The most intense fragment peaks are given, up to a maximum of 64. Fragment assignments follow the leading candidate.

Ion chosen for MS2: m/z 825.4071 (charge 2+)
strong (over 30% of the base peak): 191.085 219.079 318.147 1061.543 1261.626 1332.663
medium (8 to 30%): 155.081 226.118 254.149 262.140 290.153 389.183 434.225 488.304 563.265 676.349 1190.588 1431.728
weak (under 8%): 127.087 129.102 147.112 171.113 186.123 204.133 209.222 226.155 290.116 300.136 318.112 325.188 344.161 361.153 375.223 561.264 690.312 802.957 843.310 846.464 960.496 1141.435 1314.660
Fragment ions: 147.112 (y1 +K); 262.140 (y2 +D); 375.223 (y3 +I); 488.304 (y4 +L); 960.496 (y8); 1061.543 (y9 +T); 1190.588 (y10 +E); 1261.626 (y11 +A); 1332.663 (y12 +A); 1431.728 (y13 +V); 219.079 (b2 +M(ox)A); 318.147 (b3 +V); 389.183 (b4 +A); 690.312 (b7 +AET); 129.102 (y1-H2O); 1314.660 (y12-H2O); 155.081 (b2-CH4SO); 254.149 (b3-CH4SO); 300.136 (b3-H2O); 325.188 (b4-CH4SO); 191.085 (a2); 290.153 (a3); 171.113 (internal AV)
Likeliest peptide: M(ox)AVAAETNTQELIDK
Estimated probability: 99%
Modified residues: oxidation on M1 | Calculated monoisotopic mass: 1648.7978 Da | Precursor mass error: +1.1 ppm | Explained intensity: 79% | Backbone bonds with an ion: 10 of 14 | Source protein: Peptidase M3A/M3B catalytic domain-containing protein (CHLRE_01g023350v5, A0A2K3E673) | Residues: 37-51 | Precursor neutral mass: 1648.800 Da

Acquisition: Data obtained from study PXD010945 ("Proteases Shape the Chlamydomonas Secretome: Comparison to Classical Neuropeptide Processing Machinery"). The origin of the sample is Chlamydomonas reinhardtii. Soluble secretome of mating Chlamydomonas reinhardtii gametes (plus and minus mixed) was analysed to find proteases and cleaved extracellular matrix proteins such as pherophorins. Proteins were fractionated by SDS-PAGE gel slices and identified by LC-MS/MS. Runs are replicate secretome preparations without a comparison between conditions. Sample details: material: soluble secretome of mating gametes; extract: SDS-PAGE gel slice, tryptic digest. For digestion, trypsin was used. MS used: Orbitrap Fusion.